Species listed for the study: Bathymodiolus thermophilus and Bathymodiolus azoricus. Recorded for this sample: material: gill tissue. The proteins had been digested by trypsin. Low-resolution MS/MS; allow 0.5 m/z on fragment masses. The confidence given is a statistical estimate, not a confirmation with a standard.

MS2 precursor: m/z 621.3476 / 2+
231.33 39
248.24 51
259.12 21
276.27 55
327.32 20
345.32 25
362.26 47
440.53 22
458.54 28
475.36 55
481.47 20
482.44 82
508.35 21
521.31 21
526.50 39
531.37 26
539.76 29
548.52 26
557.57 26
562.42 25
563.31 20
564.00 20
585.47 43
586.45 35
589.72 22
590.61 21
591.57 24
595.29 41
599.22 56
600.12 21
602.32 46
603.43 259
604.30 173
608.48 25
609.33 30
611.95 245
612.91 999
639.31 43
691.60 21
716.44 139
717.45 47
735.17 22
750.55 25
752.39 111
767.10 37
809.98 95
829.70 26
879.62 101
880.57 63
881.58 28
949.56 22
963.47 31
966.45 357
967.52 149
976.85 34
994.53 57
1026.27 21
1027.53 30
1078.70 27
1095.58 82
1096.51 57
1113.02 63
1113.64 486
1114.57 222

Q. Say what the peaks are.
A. y3 362.26, y4 475.36, y5 603.43, y6 716.44, y7 879.62, y8 966.45, y9 1113.64, b2 276.27, b7 880.57, b8 994.53, b9 1095.58, y5-18 585.47, y8-17 949.56, b2-17 259.12, b4-18 508.35, b9-17 1078.70, y6 M+1 717.45, b7 M+1 881.58, y8 M+1 967.52, b9 M+1 1096.51, y9 M+1 1114.57

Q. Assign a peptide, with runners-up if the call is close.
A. KFSYIQLNTK
Est. probability: 99%

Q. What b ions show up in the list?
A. b2, b7, b8 and b9.

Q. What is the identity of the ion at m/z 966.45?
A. m/z 966.45 is identified as y8, representing the last 8 residues (SYIQLNTK), charge 1+.